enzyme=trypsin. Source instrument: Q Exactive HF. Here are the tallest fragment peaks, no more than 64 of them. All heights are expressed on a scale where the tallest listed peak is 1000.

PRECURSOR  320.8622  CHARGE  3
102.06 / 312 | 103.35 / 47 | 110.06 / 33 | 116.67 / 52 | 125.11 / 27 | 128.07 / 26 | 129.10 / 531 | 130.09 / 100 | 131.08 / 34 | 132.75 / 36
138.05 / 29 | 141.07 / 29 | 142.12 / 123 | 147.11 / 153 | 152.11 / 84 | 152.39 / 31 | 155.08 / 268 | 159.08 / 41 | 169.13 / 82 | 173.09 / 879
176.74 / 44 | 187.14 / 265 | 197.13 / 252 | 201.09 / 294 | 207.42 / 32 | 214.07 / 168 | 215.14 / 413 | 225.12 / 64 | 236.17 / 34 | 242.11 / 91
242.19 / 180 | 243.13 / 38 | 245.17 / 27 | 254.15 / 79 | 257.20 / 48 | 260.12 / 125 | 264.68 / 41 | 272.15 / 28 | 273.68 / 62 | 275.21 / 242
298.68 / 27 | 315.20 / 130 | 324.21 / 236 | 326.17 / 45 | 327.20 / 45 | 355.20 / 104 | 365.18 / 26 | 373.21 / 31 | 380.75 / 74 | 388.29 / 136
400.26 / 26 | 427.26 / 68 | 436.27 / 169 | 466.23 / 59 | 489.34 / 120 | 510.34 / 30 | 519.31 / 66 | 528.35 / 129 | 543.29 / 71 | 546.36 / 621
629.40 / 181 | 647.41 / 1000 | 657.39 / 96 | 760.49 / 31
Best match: AELTGTLKK
Match probability: 0.99
Modified residues: none
Chemical formula: C42H77N11O14
Theoretical neutral mass: 959.5651 Da
Error: -0.4 ppm
Explained intensity: 80%
Bonds covered: 7 of 8
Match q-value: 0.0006
Peptide ends: one end was not made by the enzyme
Order not shown by the fragments: A1-E2
Identified fragments: E immonium at 102.06, y1-H2O at 129.10, y1-NH3 at 130.09, internal TG-CO at 131.08, internal TG-H2O at 141.07, y1 at 147.11, internal TG at 159.08, a2 at 173.09, internal LT-CO at 187.14, internal LT-H2O at 197.13, b2 at 201.09, internal LT at 215.14, internal EL-H2O at 225.12, y4-H2O++ at 236.17, internal TGT-H2O at 242.11, internal LK at 242.19, internal EL at 243.13, y4++ at 245.17, y2-H2O at 257.20, internal TGT at 260.12, y5-H2O++ at 264.68, y5++ at 273.68, y2 at 275.21, y6-H2O++ at 315.20, y6++ at 324.21, internal LTGT at 373.21, y7++ at 380.75, y3 at 388.29, internal GTLK at 400.26, y8-H2O++ at 436.27, y4 at 489.34, y5-H2O at 528.35, y5 at 546.36, y6-H2O at 629.40, y6 at 647.41, y7 at 760.49